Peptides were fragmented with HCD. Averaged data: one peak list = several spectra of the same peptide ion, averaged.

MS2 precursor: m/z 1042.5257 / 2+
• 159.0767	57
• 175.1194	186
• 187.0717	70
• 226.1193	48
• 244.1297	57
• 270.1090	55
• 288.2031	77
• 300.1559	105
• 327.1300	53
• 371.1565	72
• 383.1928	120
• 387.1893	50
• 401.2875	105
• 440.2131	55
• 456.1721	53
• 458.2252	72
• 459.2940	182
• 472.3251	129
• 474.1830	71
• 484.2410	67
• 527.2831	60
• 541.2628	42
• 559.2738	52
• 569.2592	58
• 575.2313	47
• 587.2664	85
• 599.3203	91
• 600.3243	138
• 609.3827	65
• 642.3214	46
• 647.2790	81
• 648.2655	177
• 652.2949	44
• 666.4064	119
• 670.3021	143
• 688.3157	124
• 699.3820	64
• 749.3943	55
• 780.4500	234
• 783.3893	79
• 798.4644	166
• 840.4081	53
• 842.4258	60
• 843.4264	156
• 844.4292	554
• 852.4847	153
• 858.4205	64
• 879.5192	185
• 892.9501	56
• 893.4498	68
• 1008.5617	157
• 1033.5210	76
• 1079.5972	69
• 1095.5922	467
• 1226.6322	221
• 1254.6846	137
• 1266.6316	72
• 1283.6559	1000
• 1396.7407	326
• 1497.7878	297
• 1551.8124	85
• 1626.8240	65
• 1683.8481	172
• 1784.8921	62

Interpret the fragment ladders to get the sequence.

For the precursor at m/z 1042.5257 in charge state 2+, the neutral mass is 2083.037 Da.

y series, C-terminal residue first, counted from water plus a proton (19.018):
y1 175.1194: +156.1016 = R
y2 288.2031: +113.0837 = L/I
y3 401.2875: +113.0844 = L/I
y4 472.3251: +71.0376 = A
y5 609.3827: +137.0576 = H
y6 666.4064: +57.0237 = G
y7 780.4500: +114.0436 = N
y8 879.5192: +99.0692 = V
y9 1008.5617: +129.0425 = E
y10 1095.5922: +87.0305 = S
y11 1226.6322: +131.0400 = M
y12 1283.6559: +57.0237 = G
y13 1396.7407: +113.0848 = L/I
y14 1497.7878: +101.0471 = T
y15 1626.8240: +129.0362 = E
y16 1683.8481: +57.0241 = G
y17 1784.8921: +101.0440 = T
Spacing between the final y ion and MH+: 299.15 = a gap that could be L/I + W

The b series goes from the N-terminus, and its starting value is a proton (1.007):
b(n) 187.0717: +186.0644 = a gap that could be W, or A + D, or E + G
b(n) 300.1559: +113.0842 = L/I
b(n) 458.2252: +158.0693 = a gap that could be A + S, or G + T
b(n) 587.2664: +129.0412 = E
b(n) 688.3157: +101.0493 = T
b(n) 858.4205: +170.1048 = a gap that could be A + V, or G + L/I

Partial sequence: [gap 186.0644]LTGETLGMSEVNGHALLR. Each L may be isoleucine.

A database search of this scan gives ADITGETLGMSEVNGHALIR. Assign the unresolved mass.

186.0644 = AD (calculated 186.064)
Calculated mass 2083.037 Da; observed 2083.037 Da.

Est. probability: 99%
Ions assigned:
159.08 → a2
175.12 → y1
187.07 → b2
288.20 → y2
300.16 → b3
383.19 → b4-18
387.19 → internal DITG
401.29 → y3
440.21 → b5-18
458.23 → b5
472.33 → y4
559.27 → a6
569.26 → b6-18
587.27 → b6
609.38 → y5
666.41 → y6
670.30 → b7-18
688.32 → b7
749.39 → y14^2
780.45 → y7
783.39 → b8-18
840.41 → b9-18
842.43 → y16^2
858.42 → b9
879.52 → y8
892.95 → y17^2
893.45 → y17^2 M+1
1008.56 → y9
1033.52 → precursor-18^2
1095.59 → y10
1226.63 → y11
1266.63 → y12-17
1283.66 → y12
1396.74 → y13
1497.79 → y14
1626.82 → y15
1683.85 → y16
1784.89 → y17